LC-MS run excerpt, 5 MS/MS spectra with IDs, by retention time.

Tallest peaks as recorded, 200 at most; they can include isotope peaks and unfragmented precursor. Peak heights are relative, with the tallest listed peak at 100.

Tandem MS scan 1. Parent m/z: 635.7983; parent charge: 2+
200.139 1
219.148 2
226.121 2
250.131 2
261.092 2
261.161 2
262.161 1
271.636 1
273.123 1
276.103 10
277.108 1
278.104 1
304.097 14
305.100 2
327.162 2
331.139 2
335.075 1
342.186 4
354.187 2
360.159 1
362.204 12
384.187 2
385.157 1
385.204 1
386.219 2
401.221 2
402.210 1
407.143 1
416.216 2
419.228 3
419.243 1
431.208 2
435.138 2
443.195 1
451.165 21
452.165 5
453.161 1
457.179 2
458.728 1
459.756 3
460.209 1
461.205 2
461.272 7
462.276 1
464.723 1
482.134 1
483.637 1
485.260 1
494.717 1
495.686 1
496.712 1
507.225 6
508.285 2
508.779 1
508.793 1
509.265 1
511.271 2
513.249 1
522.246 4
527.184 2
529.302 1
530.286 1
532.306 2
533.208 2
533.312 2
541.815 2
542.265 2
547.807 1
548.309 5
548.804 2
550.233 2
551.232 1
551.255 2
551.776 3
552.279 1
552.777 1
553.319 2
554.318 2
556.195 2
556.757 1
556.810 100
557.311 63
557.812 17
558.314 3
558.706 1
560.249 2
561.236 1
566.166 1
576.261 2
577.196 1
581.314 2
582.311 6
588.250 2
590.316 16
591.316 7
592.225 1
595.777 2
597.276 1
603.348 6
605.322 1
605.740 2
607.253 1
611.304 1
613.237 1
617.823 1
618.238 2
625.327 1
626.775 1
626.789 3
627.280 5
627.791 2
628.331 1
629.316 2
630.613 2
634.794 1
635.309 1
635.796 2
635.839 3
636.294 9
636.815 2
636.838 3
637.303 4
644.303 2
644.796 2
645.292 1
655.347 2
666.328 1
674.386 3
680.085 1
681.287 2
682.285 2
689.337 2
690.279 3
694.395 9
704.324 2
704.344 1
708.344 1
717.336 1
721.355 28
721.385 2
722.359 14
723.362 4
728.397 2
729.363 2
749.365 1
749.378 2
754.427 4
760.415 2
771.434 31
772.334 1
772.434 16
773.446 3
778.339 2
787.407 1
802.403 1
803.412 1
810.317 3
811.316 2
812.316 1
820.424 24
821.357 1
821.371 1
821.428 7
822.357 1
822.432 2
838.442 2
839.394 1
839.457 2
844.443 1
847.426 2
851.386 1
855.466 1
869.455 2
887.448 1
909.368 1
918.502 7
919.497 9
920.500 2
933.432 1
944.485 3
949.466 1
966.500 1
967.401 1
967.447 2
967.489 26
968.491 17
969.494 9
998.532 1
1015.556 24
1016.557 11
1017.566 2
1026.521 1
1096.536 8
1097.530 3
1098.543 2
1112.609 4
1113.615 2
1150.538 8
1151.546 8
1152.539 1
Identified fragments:
a2: 276.10
a2 M+1: 277.11
b2: 304.10
b2 M+1: 305.10
int VME: 360.16
y3: 362.20
b3: 451.17
b3 M+1: 452.17
int MEVT: 461.21
y4: 461.27
y4 M+1: 462.28
int EFVM: 507.23
b4: 550.23
b4 M+1: 551.23
y5: 590.32
y5 M+1: 591.32
prec-H2O²⁺: 626.79
prec-NH3²⁺: 627.28
prec²⁺: 635.80
y6-NH3: 704.32
y6: 721.36
y6 M+1: 722.36
y6 M+2: 723.36
b6: 810.32
b6 M+1: 811.32
b6 M+2: 812.32
y7: 820.42
y7 M+1: 821.43
y7 M+2: 822.43
y8: 967.49
y8 M+1: 968.49
y8 M+2: 969.49
y9: 1096.54
y9 M+1: 1097.53
y9 M+2: 1098.54
Candidate: C[+71.0371]EFVMEVTNK
Match probability: 99%
PTMs: propionamide on C1 | Source protein: UTP--glucose-1-phosphate uridylyltransferase (UGP2, Q16851) | Residues: 276-285 | Measured neutral mass: 1269.582 Da

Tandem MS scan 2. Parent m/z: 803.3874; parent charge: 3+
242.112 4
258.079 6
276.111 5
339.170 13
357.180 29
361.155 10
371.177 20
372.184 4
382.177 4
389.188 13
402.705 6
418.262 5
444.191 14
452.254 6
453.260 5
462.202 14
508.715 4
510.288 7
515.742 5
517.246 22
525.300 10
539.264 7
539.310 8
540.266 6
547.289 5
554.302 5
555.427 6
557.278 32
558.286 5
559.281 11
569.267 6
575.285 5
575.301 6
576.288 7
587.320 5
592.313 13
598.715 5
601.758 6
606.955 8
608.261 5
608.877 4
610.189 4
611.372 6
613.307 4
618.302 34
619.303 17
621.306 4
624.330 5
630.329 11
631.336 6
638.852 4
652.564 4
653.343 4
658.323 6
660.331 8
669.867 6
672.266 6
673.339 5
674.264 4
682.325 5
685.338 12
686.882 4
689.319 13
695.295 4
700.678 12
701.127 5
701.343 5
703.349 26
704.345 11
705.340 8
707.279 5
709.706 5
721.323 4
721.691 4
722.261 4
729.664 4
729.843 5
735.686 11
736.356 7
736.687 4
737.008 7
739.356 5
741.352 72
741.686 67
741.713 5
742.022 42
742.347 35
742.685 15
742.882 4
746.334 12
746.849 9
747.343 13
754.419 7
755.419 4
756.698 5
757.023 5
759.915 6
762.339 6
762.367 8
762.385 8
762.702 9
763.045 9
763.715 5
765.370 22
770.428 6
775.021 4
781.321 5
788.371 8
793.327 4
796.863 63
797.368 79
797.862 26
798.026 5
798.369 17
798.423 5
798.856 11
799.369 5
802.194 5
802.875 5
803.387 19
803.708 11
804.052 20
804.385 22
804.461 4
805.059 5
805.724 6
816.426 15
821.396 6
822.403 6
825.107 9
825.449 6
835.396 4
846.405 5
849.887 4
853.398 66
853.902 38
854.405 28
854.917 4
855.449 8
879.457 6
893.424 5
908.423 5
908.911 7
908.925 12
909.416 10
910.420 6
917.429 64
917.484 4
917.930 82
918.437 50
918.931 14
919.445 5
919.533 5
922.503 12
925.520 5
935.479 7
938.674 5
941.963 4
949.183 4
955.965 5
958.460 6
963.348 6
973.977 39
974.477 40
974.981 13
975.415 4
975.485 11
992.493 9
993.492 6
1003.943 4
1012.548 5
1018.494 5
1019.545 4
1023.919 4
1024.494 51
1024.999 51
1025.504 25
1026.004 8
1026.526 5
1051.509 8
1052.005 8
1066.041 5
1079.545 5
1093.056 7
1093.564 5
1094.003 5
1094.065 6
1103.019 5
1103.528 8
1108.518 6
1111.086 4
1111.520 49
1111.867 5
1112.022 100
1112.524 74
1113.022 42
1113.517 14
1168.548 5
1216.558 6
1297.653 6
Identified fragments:
b3: 361.16
b4-H2O: 444.19
b4: 462.20
y8²⁺: 515.74
int C[+71.0371]TLQ: 517.25
a5: 547.29
y5-CH4SO: 554.30
b5-H2O: 557.28
b5-H2O M+1: 558.29
b5: 575.29
y5: 618.30
y5 M+1: 619.30
b6-H2O: 685.34
b6: 703.35
y19³⁺: 741.35
y19³⁺ M+1: 741.69
y19³⁺ M+2: 742.02
y13²⁺: 746.33
y6: 765.37
y14²⁺: 796.86
prec-H2O³⁺: 797.37
b7-H2O: 798.42
prec³⁺: 803.39
b7: 816.43
y15-CH4SO²⁺: 821.40
y15²⁺: 853.40
y15²⁺ M+1: 853.90
y15²⁺ M+2: 854.41
y7: 893.42
y16-H2O²⁺: 908.42
y16-NH3²⁺: 908.91
y16-NH3²⁺ M+1: 909.42
y16²⁺: 917.43
b8: 917.48
y16²⁺ M+1: 917.93
y16²⁺ M+2: 918.44
y16²⁺ M+3: 918.93
y17²⁺: 973.98
y17²⁺ M+1: 974.48
y17²⁺ M+2: 974.98
y17²⁺ M+3: 975.49
y18-CH4SO²⁺: 992.49
y18²⁺: 1024.49
y18²⁺ M+1: 1025.00
y18²⁺ M+2: 1025.50
y18²⁺ M+3: 1026.00
y19-NH3²⁺: 1103.02
y19-NH3²⁺ M+1: 1103.53
b20-H2O²⁺: 1108.52
y19²⁺: 1111.52
y19²⁺ M+1: 1112.02
y19²⁺ M+2: 1112.52
y19²⁺ M+3: 1113.02
Candidate: SVC[+71.0371]TLQITDTTGSHQFPAM[+15.9949]QR
Match probability: 99%
PTMs: propionamide on C3 and oxidation on M19 | Source protein: GTP-binding protein Di-Ras1 (DIRAS1, O95057) | Residues: 53-73 | Measured neutral mass: 2407.140 Da

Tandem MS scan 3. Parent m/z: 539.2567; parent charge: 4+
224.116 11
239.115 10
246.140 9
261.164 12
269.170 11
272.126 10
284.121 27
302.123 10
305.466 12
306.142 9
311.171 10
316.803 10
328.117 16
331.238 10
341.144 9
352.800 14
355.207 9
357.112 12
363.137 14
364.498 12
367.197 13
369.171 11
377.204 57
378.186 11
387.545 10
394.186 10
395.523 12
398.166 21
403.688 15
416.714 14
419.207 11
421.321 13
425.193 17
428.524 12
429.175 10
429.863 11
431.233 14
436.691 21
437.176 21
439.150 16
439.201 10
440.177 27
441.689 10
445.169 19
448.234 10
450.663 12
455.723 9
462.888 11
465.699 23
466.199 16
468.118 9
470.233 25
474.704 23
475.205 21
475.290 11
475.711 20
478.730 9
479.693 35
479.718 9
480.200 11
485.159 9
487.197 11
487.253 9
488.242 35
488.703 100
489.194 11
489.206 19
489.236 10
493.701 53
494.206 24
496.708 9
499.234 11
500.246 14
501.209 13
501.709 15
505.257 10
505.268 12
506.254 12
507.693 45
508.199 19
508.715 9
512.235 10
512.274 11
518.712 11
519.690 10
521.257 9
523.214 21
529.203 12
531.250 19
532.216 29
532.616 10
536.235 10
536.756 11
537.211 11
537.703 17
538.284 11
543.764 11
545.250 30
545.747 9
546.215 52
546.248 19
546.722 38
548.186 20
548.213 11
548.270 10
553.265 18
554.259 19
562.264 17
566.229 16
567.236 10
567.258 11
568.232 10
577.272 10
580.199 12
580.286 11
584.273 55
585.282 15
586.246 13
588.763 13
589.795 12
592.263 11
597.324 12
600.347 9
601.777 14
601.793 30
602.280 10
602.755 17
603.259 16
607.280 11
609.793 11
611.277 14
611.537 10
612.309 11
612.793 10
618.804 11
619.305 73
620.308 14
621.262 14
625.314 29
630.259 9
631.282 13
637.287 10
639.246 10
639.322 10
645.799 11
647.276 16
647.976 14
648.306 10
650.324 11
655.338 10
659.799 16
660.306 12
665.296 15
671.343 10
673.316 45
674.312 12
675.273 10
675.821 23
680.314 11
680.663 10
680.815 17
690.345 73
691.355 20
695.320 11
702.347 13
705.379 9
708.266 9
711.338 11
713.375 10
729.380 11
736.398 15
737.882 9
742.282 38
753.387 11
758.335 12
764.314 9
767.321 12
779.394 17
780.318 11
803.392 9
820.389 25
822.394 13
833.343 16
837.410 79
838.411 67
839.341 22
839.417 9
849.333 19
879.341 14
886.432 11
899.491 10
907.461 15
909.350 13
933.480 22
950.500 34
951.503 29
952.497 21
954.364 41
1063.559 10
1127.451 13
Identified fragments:
b3: 328.12
y3: 377.20
y7²⁺: 419.21
y4-H2O: 487.25
y4-NH3: 488.24
y4: 505.27
b9-H2O²⁺: 537.21
int C[+71.0371]HLL: 538.28
b9²⁺: 546.22
b9²⁺ M+1: 546.72
b5: 580.20
b10²⁺: 602.76
b10²⁺ M+1: 603.26
y5: 619.31
y5 M+1: 620.31
y16³⁺: 647.98
y16³⁺ M+1: 648.31
y6-NH3: 673.32
y6: 690.35
y6 M+1: 691.36
y13-NH3²⁺: 779.39
b7: 780.32
y7-NH3: 820.39
y7: 837.41
y7 M+1: 838.41
y7 M+2: 839.42
y8-NH3: 933.48
y8: 950.50
y8 M+1: 951.50
b8: 954.36
Candidate: DPDDHTVC[+71.0371]HLLFANQTEK
Match probability: 99%
PTMs: propionamide on C8 | Source protein: NADH-cytochrome b5 reductase 3 (CYB5R3, P00387) | Residues: 197-214 | Measured neutral mass: 2152.998 Da

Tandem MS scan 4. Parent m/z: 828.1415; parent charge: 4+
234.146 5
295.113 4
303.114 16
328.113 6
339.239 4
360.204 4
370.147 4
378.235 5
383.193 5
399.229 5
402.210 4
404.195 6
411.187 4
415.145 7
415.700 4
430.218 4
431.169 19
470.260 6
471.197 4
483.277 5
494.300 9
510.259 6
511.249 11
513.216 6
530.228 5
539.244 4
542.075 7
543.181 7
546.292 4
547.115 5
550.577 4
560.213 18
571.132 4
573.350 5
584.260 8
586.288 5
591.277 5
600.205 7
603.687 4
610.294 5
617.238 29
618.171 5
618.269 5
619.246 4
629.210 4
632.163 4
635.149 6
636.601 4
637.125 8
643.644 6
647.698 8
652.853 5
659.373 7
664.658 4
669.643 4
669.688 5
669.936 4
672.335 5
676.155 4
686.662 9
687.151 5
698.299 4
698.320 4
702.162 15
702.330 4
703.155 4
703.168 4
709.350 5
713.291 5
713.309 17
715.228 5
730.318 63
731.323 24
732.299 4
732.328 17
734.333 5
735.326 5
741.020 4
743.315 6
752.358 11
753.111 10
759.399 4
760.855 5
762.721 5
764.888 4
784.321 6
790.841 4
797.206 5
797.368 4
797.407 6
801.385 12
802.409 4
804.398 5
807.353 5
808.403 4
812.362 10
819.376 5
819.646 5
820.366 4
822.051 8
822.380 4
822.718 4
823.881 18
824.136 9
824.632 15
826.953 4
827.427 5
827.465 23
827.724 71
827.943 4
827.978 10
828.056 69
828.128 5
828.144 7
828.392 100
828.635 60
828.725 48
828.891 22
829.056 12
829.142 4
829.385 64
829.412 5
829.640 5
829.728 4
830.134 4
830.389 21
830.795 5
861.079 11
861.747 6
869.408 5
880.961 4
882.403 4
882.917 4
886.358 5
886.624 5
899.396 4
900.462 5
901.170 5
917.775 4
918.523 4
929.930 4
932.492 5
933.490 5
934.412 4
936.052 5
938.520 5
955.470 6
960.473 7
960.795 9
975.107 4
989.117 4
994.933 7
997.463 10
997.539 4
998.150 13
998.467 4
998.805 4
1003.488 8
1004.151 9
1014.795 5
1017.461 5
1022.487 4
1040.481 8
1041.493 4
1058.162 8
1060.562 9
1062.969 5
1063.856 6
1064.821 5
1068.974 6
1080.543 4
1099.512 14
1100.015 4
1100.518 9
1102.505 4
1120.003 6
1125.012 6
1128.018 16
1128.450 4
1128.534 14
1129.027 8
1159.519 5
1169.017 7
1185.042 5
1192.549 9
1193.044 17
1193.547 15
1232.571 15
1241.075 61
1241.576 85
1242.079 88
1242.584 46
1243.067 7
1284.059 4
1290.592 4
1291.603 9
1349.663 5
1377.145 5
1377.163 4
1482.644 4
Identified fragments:
y2: 234.15
b2: 303.11
int VPEG: 383.19
int QQF: 404.20
b3: 431.17
y4: 494.30
b4-NH3: 543.18
b4: 560.21
b5-NH3: 600.21
b5: 617.24
a6: 702.33
b6-NH3: 713.29
b6: 730.32
b6 M+1: 731.32
b6 M+2: 732.33
y18³⁺: 752.36
b7-NH3: 812.36
prec-NH3⁴⁺: 823.88
prec-NH3⁴⁺ M+1: 824.14
prec⁴⁺: 828.14
y7: 932.49
y7 M+1: 933.49
y24³⁺: 960.47
y8: 1060.56
y17²⁺: 1099.51
y17²⁺ M+1: 1100.02
y17²⁺ M+2: 1100.52
y18²⁺: 1128.02
y19²⁺: 1192.55
y19²⁺ M+1: 1193.04
y19²⁺ M+2: 1193.55
y20-NH3²⁺: 1232.57
y20²⁺: 1241.08
y20²⁺ M+1: 1241.58
y20²⁺ M+2: 1242.08
y20²⁺ M+3: 1242.58
y21²⁺: 1290.59
Candidate: C[+71.0371]QQEGLVPEGGVEEERDHWQQFYFLSK
Match probability: 99%
PTMs: propionamide on C1 | Source protein: F-box only protein 2 (FBXO2, Q9UK22) | Residues: 92-118 | Measured neutral mass: 3308.537 Da

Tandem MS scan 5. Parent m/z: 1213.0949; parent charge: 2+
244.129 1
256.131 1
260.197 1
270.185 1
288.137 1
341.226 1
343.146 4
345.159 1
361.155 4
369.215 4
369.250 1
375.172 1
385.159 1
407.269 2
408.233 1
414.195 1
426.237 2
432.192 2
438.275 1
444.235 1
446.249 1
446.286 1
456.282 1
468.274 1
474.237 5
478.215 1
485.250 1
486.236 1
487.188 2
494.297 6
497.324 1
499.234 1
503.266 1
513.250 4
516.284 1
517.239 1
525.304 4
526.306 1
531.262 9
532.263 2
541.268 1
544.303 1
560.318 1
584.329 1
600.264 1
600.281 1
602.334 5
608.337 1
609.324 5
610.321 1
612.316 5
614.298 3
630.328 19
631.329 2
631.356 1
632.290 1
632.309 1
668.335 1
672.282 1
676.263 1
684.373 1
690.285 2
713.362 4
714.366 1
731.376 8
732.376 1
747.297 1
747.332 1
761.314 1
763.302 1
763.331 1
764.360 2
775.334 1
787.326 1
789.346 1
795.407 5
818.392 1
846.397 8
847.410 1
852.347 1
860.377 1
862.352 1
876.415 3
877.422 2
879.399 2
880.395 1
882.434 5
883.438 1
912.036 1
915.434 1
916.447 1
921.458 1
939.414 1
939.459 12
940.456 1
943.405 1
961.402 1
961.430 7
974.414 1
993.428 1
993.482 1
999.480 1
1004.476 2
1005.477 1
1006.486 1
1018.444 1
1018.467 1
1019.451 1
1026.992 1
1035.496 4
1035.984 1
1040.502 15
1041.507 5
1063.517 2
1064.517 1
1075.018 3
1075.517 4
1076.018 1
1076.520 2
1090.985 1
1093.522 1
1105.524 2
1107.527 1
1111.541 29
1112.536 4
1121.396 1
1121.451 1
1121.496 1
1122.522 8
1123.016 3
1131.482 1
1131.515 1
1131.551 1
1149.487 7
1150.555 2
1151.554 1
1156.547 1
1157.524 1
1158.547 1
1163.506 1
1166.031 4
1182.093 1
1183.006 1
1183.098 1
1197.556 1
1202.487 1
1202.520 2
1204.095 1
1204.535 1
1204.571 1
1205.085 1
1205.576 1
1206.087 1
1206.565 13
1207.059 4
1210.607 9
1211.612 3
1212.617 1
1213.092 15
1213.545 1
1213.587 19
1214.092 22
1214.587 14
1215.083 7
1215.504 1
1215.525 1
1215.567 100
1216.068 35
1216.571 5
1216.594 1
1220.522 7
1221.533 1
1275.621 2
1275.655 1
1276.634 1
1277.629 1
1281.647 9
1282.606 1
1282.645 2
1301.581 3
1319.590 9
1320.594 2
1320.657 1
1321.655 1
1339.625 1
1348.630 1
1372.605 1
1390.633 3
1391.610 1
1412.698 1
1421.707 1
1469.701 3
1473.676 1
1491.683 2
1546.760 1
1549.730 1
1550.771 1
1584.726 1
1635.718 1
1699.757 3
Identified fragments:
y5: 560.32
b5: 632.29
b6: 763.33
b7: 876.42
b7 M+1: 877.42
y8: 879.40
y8 M+1: 880.40
b8: 1004.48
b8 M+1: 1005.48
b8 M+2: 1006.49
y10: 1063.52
y10 M+1: 1064.52
y20²⁺: 1075.02
y20²⁺ M+1: 1075.52
y20²⁺ M+2: 1076.02
y20²⁺ M+3: 1076.52
b9: 1105.52
y11: 1150.56
y11 M+1: 1151.55
y21²⁺: 1156.55
prec-H2O²⁺: 1204.10
prec-NH3²⁺: 1204.57
prec²⁺: 1213.09
prec²⁺ M+1: 1213.59
prec²⁺ M+2: 1214.09
prec²⁺ M+3: 1214.59
b11: 1275.62
b11 M+1: 1276.63
b11 M+2: 1277.63
y13: 1320.66
y13 M+1: 1321.66
y14: 1421.71
Candidate: IYPEEMIQTGISAIDGM[+15.9949]NSIAR
Match probability: 90%
PTMs: oxidation on M17 | Source protein: V-type proton ATPase subunit B, brain isoform (ATP6V1B2, P21281) | Residues: 164-185 | Measured neutral mass: 2424.175 Da

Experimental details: Sample: Homo sapiens. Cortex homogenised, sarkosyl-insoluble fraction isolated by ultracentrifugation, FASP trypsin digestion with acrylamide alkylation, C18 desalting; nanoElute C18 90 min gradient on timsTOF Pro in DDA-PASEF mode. The sample: material: cerebral cortex; clinical group: chronic traumatic encephalopathy; extract: sarkosyl-insoluble fraction. Digestion was done with trypsin. Acquisition was done on timsTOF Pro.